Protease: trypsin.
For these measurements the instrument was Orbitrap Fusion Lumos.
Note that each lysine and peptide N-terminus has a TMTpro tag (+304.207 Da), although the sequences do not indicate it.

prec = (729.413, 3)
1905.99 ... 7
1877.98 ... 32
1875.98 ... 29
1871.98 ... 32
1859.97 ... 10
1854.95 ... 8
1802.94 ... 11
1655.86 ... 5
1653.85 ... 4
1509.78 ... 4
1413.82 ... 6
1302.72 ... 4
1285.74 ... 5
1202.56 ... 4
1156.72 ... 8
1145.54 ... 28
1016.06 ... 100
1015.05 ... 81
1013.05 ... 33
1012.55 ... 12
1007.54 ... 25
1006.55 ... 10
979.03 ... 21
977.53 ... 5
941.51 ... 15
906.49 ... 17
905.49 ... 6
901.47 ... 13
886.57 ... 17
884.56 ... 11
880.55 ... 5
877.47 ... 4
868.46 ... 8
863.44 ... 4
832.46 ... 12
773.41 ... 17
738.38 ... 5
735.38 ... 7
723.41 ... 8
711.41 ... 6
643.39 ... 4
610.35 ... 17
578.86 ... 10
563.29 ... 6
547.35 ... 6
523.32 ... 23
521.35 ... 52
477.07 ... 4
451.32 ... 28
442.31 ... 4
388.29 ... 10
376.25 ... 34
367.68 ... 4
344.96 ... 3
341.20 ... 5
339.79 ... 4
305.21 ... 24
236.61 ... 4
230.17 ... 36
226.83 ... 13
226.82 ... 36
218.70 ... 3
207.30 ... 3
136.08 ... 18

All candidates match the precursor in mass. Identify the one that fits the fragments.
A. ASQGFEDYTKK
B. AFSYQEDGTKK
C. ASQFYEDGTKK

B fits best. The counts of b and y ions that match are 5 for A, 16 for B and 12 for C.

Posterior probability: 0.99
Ions assigned:
Y immonium: 136.08
tag ion: 305.21
b1: 376.25
y2²⁺: 442.31
y1: 451.32
y4²⁺: 521.35
b2: 523.32
y5²⁺: 578.86
b3: 610.35
y6²⁺: 643.39
prec-H2O³⁺: 723.41
b4: 773.41
y9²⁺: 832.46
b10²⁺: 868.46
b5: 901.47
b7: 1145.54
y5: 1156.72
b8: 1202.56
y7: 1413.82